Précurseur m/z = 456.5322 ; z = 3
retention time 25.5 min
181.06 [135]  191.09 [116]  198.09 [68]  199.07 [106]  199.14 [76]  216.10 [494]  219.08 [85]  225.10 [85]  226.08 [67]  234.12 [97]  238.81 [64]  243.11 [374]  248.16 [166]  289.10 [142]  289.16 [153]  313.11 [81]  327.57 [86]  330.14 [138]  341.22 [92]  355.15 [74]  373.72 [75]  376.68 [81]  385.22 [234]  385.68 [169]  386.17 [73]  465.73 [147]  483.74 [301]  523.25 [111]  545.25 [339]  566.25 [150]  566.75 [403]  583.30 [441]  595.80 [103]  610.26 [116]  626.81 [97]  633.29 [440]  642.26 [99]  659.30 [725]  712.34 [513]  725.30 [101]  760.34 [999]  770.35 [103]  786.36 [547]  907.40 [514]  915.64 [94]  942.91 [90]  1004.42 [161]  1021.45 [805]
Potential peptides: {"MSQNFTNC[Carbamidomethyl]HTK": "99%"}
Intensity explained: 49%
Bonds covered: 7 of 10
From protein: Ras GTPase-activating protein-binding protein 1 (G3BP1, Q13283)
Protein's organism: Homo sapiens
Peak annotations:
* 191.09 = a2
* 198.09 = internal SQ-H2O
* 216.10 = internal SQ
* 219.08 = b2
* 243.11 = internal QN
* 248.16 = y2
* 330.14 = internal SQN
* 385.22 = y3
* 545.25 = y4
* 566.25 = y9-H2O++
* 566.75 = y9-NH3++
* 610.26 = y10-NH3++
* 642.26 = y5-NH3
* 760.34 = y6
* 907.40 = y7
* 1004.42 = y8-NH3
* 1021.45 = y8

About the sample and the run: The sample is from Homo sapiens. Sample conditions: run type: fraction series; material: cell lysate tryptic digest; method: 2D SCX-RP UHPLC-MS/MS, short gradients; fraction: SCX 50 mM salt step. Fragmentation technique: HCD.